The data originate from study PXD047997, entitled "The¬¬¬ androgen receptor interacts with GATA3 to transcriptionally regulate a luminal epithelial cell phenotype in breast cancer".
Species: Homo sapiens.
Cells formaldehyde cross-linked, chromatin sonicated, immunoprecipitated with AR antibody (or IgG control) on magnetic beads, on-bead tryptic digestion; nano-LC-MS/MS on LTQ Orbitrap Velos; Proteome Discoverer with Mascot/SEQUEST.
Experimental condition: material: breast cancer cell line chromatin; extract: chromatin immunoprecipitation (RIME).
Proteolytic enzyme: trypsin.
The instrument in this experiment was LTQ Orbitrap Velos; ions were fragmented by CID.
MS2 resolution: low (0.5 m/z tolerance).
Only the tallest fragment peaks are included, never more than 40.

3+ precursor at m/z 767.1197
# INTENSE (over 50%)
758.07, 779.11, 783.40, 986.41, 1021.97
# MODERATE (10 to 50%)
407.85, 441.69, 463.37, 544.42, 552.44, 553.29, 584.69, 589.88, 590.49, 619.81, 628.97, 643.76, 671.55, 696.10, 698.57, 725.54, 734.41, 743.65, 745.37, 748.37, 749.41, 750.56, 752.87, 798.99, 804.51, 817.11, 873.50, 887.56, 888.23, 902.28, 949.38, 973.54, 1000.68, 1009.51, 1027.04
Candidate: unassigned
Neutral mass: 2298.337 Da